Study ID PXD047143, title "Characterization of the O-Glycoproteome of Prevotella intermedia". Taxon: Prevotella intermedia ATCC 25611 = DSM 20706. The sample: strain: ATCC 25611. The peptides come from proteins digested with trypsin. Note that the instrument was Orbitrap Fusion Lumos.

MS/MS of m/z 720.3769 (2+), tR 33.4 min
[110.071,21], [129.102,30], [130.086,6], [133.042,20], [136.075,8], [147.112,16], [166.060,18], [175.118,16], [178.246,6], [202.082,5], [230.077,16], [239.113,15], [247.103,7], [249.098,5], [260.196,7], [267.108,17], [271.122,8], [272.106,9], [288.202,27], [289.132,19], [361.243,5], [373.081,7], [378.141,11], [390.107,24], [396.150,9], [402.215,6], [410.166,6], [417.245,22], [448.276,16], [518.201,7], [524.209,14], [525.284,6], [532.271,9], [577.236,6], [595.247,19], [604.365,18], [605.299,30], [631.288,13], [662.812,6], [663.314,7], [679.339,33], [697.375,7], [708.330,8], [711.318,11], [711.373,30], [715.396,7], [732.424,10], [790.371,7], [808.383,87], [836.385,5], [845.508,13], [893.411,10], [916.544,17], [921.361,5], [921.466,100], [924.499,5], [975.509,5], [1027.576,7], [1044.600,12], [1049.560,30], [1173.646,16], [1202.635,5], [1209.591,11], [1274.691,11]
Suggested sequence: (+27.99)-HTEQALQGVSTLK
Chance of being right: 0.90
Modified residues: formylation on the N-terminus | Precursor mass error: -1.6 ppm | Share of listed intensity explained: 39% | Backbone bonds with an ion: 12 of 12 | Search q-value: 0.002 | Precursor neutral mass: 1438.739 Da | Stretches of unproven order: none
Fragment assignments: 110.071 -> H immonium; 129.102 -> y1-H2O; 130.086 -> y1-NH3; 147.112 -> y1; 166.060 -> b1; 239.113 -> a2; 249.098 -> b2-H2O; 260.196 -> y2; 267.108 -> b2; 361.243 -> y3; 378.141 -> b3-H2O; 396.150 -> b3; 448.276 -> y4; 524.209 -> b4; 577.236 -> b5-H2O; 595.247 -> b5; 604.365 -> y6; 708.330 -> b6; 711.373 -> p-H2O++; 715.396 -> y7-NH3; 732.424 -> y7; 836.385 -> b7; 845.508 -> y8; 893.411 -> b8; 916.544 -> y9; 1027.576 -> y10-NH3; 1044.600 -> y10; 1173.646 -> y11; 1274.691 -> y12